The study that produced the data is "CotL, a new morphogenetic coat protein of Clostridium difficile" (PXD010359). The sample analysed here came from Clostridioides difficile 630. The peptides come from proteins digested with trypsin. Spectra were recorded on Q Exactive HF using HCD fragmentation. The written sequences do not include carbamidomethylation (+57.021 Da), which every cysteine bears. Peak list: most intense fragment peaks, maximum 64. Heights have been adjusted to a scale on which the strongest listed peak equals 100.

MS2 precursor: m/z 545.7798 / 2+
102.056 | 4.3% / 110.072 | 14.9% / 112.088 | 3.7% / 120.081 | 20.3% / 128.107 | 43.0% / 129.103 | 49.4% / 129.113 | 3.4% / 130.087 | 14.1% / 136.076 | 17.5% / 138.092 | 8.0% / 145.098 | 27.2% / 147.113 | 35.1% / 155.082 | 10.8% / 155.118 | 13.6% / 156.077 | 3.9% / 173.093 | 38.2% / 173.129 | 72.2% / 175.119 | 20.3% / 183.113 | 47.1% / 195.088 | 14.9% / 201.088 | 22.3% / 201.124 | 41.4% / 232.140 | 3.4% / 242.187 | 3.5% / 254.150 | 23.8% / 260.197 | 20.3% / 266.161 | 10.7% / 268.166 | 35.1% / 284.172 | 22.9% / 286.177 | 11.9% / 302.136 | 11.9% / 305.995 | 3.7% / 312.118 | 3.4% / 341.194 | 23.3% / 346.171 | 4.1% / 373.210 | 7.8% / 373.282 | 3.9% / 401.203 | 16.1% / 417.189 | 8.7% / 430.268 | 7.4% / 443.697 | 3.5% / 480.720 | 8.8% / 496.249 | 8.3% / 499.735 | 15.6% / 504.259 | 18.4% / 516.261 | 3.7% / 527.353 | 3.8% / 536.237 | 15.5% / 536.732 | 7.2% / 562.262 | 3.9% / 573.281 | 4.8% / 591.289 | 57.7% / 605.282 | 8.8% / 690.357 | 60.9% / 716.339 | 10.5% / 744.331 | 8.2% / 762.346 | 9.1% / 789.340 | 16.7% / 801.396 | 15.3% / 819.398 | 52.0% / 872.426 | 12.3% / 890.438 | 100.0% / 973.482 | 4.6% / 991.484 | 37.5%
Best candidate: VTAEVSYGHK (prob. 99%)
PTMs: none; Formula: C48H75N13O16; Theoretical neutral mass: 1089.5455 Da; Error: -0.4 ppm; Share of listed intensity explained: 73%; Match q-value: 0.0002; Order not fixed by the main ion series: none
Fragment ions:
890.438: y8
173.129: a2
690.357: y6
591.289: y5
819.398: y7
129.103: y1-18
183.113: b2-18
201.124: b2
173.093: int. TA
991.484: y9
147.113: y1
145.098: int. TA-28
254.150: b3-18
341.194: y3
284.172: y2
201.088: int. AE
504.259: y4
136.076: immonium Y
401.203: b4
801.396: y7-18
195.088: int. GH
110.072: immonium H
130.087: y1-17
872.426: y8-18
302.136: int. TAE
155.082: int. TA-18
266.161: y2-18
496.249: y9^2+
373.210: a4
573.281: y5-18
973.482: y9-18
102.056: immonium E